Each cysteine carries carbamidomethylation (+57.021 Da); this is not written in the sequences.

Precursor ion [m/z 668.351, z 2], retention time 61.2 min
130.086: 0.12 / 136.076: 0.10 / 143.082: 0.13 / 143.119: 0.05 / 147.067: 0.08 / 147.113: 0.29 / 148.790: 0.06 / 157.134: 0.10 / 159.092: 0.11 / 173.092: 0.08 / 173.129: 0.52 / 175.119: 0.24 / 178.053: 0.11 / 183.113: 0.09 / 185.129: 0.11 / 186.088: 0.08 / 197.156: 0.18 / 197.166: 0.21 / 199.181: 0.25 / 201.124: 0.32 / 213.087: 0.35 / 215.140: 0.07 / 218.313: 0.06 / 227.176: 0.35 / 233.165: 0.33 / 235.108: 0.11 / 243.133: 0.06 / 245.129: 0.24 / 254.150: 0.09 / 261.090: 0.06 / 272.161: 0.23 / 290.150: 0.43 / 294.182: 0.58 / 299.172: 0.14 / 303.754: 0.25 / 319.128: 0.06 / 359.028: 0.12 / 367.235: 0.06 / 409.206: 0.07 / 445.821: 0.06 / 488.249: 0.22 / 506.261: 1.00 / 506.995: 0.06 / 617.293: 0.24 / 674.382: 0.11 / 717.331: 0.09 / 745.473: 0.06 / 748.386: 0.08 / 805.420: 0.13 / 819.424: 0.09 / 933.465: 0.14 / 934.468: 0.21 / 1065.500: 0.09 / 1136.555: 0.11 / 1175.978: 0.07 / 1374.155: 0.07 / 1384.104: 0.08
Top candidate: AAFLNALEPDFK
Confidence: confident
Not ruled out: none
Modified residues: none | Monoisotopic mass: 1334.6871 Da | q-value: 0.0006 | From protein: Dystroglycan 1 (DAG1, A0A9L0RPA3) | Location: 705-716 | Taxon: Equus caballus | Measured neutral mass: 1334.687 Da | Order not shown by the fragments: L7-E8
Fragment matches:
130.086	y_1-17
143.082	b_2
147.113	y_1
290.150	b_3
294.182	y_2
299.172	internal LNA
409.206	y_3
488.249	y_4-18
506.261	y_4
617.293	y_5-18
748.386	y_6
819.424	y_7
933.465	y_8

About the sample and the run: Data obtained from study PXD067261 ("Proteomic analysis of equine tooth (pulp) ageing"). Taxonomy: Equus caballus. Sample conditions: material: dental pulp of cheek tooth; extract: guanidine hydrochloride extract. Digest: trypsin. MS/MS acquired on Q Exactive HF.